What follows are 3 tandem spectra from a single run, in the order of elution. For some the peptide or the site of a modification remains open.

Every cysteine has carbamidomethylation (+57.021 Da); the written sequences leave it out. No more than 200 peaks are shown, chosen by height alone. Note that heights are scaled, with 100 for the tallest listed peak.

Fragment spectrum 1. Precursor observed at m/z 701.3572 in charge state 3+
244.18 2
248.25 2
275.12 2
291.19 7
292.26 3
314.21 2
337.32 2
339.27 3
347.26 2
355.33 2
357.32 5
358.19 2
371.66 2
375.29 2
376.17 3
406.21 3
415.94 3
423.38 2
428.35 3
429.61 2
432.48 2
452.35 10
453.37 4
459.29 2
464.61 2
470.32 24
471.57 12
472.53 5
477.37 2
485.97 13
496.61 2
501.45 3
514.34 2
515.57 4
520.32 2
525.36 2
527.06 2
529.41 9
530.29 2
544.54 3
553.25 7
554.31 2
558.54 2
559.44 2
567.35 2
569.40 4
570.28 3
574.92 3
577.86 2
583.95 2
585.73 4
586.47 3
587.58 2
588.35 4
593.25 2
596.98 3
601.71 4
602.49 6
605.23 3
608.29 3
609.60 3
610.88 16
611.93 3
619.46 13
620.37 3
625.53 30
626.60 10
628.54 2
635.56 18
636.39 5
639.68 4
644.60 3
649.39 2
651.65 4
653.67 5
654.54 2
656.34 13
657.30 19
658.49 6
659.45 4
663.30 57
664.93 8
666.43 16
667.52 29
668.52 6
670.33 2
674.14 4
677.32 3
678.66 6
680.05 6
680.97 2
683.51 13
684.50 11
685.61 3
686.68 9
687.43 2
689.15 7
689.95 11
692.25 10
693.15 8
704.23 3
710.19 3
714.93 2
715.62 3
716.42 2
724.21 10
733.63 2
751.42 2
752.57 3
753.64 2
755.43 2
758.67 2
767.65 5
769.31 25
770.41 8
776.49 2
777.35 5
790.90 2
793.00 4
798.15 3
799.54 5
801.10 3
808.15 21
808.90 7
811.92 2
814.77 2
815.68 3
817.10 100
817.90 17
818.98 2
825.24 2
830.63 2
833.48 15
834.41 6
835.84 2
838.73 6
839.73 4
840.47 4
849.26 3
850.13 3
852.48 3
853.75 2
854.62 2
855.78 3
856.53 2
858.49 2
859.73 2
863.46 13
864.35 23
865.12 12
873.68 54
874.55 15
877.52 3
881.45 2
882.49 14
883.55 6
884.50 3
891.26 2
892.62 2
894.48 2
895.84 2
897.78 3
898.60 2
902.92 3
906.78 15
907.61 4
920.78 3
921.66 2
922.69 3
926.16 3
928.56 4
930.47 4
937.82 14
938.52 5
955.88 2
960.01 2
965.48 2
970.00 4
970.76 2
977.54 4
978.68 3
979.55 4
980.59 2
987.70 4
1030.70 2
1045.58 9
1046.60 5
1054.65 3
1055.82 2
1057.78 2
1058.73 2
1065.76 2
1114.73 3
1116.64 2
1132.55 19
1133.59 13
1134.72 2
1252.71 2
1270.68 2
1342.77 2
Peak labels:
* 291.19 = y3 +GSK
* 406.21 = y4 +N[Deamidated]
* 656.34 = y6 +SY
* 769.31 = y7 +I
* 882.49 = y8 +I
* 1045.58 = y9 +Y
* 1132.55 = y10 +S
* 635.56 = y11++ +H
* 817.10 = y14++ +PEH
* 873.68 = y15++ +L
* 937.82 = y16++ +K
* 625.53 = y16+++
* 663.30 = y17+++ +L
* 357.32 = b3 +DLK
* 470.32 = b4 +L
* 833.48 = b7 +PEH
* 485.97 = b8++ +H
* 529.41 = b9++ +S
* 610.88 = b10++ +Y
* 667.52 = b11++ +I
* 724.21 = b12++ +I
* 906.78 = b15++ +SYN[Deamidated]
* 808.15 = y14-H2O++
* 339.27 = b3-H2O
* 452.35 = b4-H2O
* 358.19 = b3 13C
* 770.41 = y7 13C
* 834.41 = b7 13C
* 883.55 = y8 13C
* 1046.60 = y9 13C
* 1133.59 = y10 13C
Assignment: DLKLPEHHSYIISYN[Deamidated]GSK
Reliability: firm
Chemical formula: C95H144N24O30; Bonds covered: 12 of 17; Species: Staphylococcus aureus; Order taken from the database: P5-H7, S13-Y14, G16-K18

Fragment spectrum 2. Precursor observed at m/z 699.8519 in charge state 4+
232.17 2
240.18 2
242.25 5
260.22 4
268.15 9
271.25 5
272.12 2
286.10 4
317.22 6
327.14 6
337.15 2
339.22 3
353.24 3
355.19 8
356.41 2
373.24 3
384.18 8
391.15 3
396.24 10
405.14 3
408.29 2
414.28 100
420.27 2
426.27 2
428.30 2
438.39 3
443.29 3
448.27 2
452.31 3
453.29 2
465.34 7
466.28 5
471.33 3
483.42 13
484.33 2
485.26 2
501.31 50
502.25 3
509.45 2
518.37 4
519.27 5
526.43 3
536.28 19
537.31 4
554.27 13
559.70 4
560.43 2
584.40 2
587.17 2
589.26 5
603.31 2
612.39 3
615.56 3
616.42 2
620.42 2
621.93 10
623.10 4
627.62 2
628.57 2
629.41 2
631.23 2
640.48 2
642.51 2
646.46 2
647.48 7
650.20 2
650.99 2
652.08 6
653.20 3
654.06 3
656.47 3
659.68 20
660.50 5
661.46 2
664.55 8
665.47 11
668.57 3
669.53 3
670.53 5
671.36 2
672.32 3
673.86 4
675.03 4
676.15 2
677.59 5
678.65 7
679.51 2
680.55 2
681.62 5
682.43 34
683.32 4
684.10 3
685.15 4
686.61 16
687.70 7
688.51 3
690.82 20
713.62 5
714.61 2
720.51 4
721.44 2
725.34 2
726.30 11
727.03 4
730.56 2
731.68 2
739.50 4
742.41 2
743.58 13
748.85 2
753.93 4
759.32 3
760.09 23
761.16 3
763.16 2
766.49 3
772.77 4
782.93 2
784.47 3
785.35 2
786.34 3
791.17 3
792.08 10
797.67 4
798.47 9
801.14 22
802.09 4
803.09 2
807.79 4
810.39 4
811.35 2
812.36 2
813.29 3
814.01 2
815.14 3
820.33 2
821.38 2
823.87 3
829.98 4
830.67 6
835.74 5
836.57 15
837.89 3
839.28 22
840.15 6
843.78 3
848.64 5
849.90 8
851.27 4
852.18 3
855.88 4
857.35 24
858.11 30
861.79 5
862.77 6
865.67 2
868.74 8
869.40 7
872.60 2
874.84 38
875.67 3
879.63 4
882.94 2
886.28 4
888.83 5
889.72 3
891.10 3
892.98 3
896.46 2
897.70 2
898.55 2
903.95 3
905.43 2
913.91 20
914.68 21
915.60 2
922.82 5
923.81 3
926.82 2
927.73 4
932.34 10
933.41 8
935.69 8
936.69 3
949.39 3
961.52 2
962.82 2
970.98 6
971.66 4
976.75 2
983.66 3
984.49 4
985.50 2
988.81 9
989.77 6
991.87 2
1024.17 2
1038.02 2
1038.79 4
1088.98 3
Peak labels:
* 232.17 = y2 +GR
* 589.26 = y5 +LED
* 932.34 = y18++
* 621.93 = y18+++
* 988.81 = y19++ +L
* 659.68 = y19+++
* 726.30 = y21+++ +TV
* 405.14 = b4
* 519.27 = b5 +N
* 760.09 = y14++ or y22+++
* 839.28 = y16++ or y7
* 874.84 = y25+++ or b26+++
* 913.91 = b19-NH3++ or b19-H2O++
Assignment: SSDDNTTVLSVGTGGHTLTLHLLEDGR isolated at M+1
Reliability: firm
Chemical formula: C116H191N35O45; Bonds covered: 7 of 26; Species: Staphylococcus aureus; Order taken from the database: S1-D4, T7-V8, S10-L22, L23-D25, G26-R27

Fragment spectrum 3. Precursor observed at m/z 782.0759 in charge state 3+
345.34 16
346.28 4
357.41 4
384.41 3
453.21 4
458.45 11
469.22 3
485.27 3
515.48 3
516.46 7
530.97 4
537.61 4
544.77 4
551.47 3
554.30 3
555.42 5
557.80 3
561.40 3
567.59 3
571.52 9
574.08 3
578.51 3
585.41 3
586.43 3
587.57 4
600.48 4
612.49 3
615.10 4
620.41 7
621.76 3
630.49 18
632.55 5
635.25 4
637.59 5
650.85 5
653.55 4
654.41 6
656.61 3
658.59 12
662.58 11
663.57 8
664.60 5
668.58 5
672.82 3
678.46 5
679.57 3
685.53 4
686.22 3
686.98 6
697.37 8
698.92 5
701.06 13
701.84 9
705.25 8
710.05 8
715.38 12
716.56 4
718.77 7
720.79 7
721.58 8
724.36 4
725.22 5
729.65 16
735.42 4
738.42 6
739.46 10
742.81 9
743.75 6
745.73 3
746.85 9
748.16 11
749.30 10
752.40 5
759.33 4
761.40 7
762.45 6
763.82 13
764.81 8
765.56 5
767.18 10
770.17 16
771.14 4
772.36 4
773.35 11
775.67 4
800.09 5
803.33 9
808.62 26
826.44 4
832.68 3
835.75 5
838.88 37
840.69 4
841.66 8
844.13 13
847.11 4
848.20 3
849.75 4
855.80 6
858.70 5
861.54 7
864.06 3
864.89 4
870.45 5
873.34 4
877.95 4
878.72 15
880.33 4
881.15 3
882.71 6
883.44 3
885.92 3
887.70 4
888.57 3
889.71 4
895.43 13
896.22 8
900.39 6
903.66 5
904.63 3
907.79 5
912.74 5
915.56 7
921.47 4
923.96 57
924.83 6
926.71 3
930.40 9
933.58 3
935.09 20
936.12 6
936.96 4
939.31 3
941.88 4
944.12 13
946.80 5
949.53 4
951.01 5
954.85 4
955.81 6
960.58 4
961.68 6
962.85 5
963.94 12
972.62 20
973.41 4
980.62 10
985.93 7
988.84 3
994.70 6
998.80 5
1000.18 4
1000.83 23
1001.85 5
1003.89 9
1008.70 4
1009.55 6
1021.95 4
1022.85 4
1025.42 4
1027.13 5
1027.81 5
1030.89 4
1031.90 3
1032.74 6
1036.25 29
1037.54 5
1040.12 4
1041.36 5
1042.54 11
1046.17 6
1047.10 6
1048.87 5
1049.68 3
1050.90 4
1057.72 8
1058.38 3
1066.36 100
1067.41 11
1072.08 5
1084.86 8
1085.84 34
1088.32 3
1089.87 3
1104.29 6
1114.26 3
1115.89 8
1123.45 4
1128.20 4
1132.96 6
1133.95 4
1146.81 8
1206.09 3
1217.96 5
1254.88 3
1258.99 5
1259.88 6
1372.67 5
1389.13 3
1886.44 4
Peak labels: none
Assignment: no reliable match

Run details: The sample derives from Staphylococcus aureus subsp. aureus str. Newman. Conditions of this sample: strain: Newman; material: cells; medium: chemically defined medium without methionine; treatment: methionine addition after methionine deprivation; dose: 10 mM methionine; time: 60 min after methionine addition; method: Orbitrap Elite, label-free. Protease for the digest: trypsin. Dissociation method: CID. MS2 resolution: low (0.5 m/z tolerance).